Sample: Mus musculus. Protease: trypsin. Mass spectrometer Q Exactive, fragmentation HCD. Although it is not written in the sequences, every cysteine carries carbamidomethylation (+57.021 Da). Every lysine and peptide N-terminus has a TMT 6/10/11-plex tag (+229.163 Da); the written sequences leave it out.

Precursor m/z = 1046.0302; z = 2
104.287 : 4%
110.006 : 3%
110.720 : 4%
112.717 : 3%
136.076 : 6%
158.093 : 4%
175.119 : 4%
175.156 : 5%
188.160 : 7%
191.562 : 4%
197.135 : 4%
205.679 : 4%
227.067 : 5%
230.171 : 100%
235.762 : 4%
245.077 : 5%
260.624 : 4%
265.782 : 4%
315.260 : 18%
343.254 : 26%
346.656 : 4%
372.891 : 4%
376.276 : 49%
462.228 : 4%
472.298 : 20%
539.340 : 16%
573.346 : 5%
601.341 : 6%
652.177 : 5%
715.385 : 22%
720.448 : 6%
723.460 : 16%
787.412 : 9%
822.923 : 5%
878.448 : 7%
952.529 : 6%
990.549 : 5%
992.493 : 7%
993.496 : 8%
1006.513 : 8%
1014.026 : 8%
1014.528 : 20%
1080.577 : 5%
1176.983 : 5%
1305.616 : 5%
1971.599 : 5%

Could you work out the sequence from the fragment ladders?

Precursor (2+) at m/z 1046.0302: neutral mass 2090.046 Da.

y ions, from the C-terminus, starting at water plus a proton (19.018):
y1 376.276: +357.258 = K(+229.16)
y2 539.340: +163.064 = Y
y4 723.460: +184.120 = a gap that fits A + L/I (order open)
y6 952.529: +229.069 = a gap that fits D + N (order open)
Last y ion to whole peptide (MH+): 1138.52 = a gap (residues unknown)

b ions: N-terminus first, starting mass one proton (1.007):
b1 343.254: +342.247 = L/I with the terminal +229.16
b2 472.298: +129.044 = E
b3 601.341: +129.043 = E
b4 715.385: +114.044 = N
b5 878.448: +163.063 = Y
b6 992.493: +114.045 = N

Across the two ladders, b 992.493 to the complement of y 952.529: 147.04 = M(+15.99)

That gives LEENYNM(ox){229.069}{184.120}YK; these steps do not settle the rest. Mass does not tell L from I, so L stands for either.

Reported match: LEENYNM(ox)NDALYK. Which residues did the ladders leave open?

229.069: ND, 229.070 by calculation
184.120: AL, 184.121 by calculation
Its calculated mass is 2090.040 Da, and the precursor gives 2090.046.

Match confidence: 0.99
Marked peaks:
136.076 → immonium Y
230.171 → tag ion
315.260 → a1
343.254 → b1
376.276 → y1
472.298 → b2
539.340 → y2
573.346 → a3
601.341 → b3
715.385 → b4
723.460 → y4
878.448 → b5
952.529 → y6
992.493 → b6
993.496 → b6+i
1014.026 → p-CH4SO(2+)
1014.528 → p-CH4SO(2+)+i